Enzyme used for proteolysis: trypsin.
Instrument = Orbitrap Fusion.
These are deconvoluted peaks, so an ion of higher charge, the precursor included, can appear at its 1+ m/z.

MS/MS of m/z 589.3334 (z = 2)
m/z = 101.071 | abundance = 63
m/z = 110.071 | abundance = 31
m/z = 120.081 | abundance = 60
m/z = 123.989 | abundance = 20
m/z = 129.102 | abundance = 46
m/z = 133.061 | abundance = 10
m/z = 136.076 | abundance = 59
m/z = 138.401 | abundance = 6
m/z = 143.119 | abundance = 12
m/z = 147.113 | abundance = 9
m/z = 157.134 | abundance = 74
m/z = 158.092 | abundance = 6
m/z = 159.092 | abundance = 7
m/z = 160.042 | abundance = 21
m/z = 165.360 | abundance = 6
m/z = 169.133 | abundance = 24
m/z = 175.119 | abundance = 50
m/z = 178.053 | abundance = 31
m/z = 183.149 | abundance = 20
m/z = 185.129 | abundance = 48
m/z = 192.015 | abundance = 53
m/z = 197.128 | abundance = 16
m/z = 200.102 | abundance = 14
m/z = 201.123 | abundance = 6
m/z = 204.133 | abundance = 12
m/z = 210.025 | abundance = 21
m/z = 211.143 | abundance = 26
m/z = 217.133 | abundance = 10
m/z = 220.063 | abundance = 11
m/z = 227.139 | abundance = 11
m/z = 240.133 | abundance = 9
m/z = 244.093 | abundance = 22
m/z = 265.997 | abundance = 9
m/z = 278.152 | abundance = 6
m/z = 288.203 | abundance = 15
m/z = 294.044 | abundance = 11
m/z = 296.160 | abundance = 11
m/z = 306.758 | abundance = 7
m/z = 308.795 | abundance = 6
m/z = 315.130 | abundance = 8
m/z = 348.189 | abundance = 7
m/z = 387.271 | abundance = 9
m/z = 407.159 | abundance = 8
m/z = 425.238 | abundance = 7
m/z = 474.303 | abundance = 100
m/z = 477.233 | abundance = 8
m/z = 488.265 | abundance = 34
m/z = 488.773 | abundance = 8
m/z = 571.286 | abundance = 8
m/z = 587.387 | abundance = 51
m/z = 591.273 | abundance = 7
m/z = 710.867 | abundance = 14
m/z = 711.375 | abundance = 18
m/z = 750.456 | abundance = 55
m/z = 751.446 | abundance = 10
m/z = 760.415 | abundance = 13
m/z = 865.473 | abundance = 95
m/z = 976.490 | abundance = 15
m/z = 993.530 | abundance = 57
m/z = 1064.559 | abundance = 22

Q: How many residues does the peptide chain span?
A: 10 residues long.

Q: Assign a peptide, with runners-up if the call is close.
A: LAQDYISVLR - firm

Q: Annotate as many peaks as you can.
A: 101.071 -> immonium Q, 136.076 -> immonium Y, 157.134 -> a2, 158.092 -> y1-17, 175.119 -> y1, 185.129 -> b2, 200.102 -> int AQ, 201.123 -> int IS, 244.093 -> int QD, 288.203 -> y2, 296.160 -> b3-17, 315.130 -> int AQD, 387.271 -> y3, 474.303 -> y4, 488.265 -> y8-18^2+, 587.387 -> y5, 591.273 -> b5, 750.456 -> y6, 865.473 -> y7, 993.530 -> y8, 1064.559 -> y9